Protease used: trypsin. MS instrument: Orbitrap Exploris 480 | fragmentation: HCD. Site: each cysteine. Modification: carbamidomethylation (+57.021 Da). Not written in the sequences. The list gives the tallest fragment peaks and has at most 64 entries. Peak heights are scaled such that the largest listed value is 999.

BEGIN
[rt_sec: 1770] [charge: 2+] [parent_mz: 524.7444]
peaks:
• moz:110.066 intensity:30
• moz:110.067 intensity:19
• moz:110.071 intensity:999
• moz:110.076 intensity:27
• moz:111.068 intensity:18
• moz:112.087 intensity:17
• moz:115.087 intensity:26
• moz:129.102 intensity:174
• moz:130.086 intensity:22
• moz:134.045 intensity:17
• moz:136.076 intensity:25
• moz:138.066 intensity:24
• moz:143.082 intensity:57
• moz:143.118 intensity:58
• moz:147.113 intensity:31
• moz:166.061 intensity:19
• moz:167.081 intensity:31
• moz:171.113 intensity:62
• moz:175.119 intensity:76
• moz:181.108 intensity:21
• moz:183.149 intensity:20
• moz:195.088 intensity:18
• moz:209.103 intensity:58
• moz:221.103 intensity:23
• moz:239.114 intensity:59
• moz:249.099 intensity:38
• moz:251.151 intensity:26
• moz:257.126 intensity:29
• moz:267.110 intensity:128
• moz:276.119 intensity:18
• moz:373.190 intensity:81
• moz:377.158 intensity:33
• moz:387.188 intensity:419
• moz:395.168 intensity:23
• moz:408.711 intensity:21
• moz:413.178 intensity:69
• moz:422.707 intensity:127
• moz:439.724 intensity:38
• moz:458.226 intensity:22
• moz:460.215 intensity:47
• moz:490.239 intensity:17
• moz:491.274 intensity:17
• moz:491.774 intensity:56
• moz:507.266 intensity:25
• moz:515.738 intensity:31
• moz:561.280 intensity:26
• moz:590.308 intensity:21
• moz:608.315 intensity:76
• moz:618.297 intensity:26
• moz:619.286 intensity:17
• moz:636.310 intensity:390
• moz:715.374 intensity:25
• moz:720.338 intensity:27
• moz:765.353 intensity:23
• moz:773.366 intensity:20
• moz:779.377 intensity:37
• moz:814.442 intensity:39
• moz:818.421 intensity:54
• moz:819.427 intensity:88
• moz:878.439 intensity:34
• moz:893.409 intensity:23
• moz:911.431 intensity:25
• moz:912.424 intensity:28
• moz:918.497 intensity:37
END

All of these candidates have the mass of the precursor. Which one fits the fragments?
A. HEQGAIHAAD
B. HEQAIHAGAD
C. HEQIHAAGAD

Chosen: A (HEQGAIHAAD). Matching the b and y ions to the spectrum gives 11 for A, 6 for B and 6 for C.

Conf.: 0.99
Annotation:
ion	m/z
imm H	110.07
internal AA-CO	115.09
y1	134.05
internal AA	143.08
internal HA-CO	181.11
internal HA	209.10
a2	239.11
b2-H2O	249.10
internal IH	251.15
internal QGA	257.13
b2	267.11
y3	276.12
b3-H2O	377.16
b7^2	387.19
b3	395.17
y4	413.18
b8^2	422.71
b9^2	458.23
precursor-H2O^2	515.74
a6	608.32
b6-H2O	618.30
b6-NH3	619.29
b6	636.31
y8-NH3	765.35
b7	773.37
y9-H2O	893.41
y9	911.43